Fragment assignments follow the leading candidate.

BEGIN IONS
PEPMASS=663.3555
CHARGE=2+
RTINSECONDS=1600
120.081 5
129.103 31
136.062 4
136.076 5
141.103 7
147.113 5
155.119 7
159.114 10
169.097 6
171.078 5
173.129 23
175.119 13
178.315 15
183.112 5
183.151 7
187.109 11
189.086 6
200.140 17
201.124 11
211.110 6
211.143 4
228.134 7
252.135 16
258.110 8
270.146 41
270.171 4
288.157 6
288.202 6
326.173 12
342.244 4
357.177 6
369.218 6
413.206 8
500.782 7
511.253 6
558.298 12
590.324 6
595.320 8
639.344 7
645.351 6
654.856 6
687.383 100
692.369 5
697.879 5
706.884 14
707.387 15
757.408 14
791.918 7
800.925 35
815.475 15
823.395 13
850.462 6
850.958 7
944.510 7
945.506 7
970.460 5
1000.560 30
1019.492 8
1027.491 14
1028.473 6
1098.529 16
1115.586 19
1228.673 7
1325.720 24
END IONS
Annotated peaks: y1 at 175.12; y2 at 288.20; y6 at 590.32; y7 at 687.38; y8 at 815.48; y10 at 1000.56; y10^2 at 500.78; y11 at 1115.59; y11^2 at 558.30; y12 at 1228.67; b2 at 211.14; b3 at 326.17; b5 at 511.25; b6 at 639.34; a2 at 183.15; parent-NH3^2 at 654.86; parent at 1325.72
Match: PIDGQKPGTSGLR (confidence 90%)
PTMs: none; Chemical formula: C56H96N18O19; Theoretical neutral mass: 1324.7099 Da; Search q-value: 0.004; Precursor neutral mass: 1324.696 Da; Peptide ends: one end was not made by the enzyme

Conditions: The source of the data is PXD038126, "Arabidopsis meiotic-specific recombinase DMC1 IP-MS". Source organism: Arabidopsis thaliana. Conditions of this sample: treatment: anti-FLAG immunoprecipitation. The protease used was trypsin. Mass spectrometer: Orbitrap Fusion Lumos. Fragmentation method: HCD.